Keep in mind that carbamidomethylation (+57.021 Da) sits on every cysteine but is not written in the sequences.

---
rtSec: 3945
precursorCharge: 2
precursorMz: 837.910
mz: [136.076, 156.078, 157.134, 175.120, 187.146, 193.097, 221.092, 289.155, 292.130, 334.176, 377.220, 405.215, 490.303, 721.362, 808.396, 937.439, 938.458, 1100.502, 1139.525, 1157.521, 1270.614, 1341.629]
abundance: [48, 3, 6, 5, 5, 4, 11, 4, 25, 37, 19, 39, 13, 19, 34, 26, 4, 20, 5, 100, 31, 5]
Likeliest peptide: IGYAIGYESPSQFSR [firm]
PTMs: none; Elemental formula: C76H111N19O24; Explained intensity: 92%; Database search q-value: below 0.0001; Observed mass: 1673.805 Da; Order taken from the database: I1-Y3, P10-S14
Ions assigned:
175.120: y1
721.362: y6
808.396: y7
937.439: y8
1100.502: y9
1157.521: y10
1270.614: y11
1341.629: y12
334.176: b3
405.215: b4
1139.525: y10-H2O
377.220: a4
193.097: internal-GY-CO
221.092: internal-GY
292.130: internal-GYA
136.076: imm Y

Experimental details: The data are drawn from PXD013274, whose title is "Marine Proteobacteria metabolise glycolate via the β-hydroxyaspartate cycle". organism=Paracoccus denitrificans PD1222. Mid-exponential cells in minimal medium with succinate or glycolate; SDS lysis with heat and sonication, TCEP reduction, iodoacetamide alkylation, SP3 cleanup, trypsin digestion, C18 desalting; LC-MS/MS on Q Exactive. Experimental condition: strain: PD1222; material: cells; time: mid-exponential phase; extract: SDS lysate, tryptic peptides (SP3). enzyme=trypsin. MS used: Q Exactive.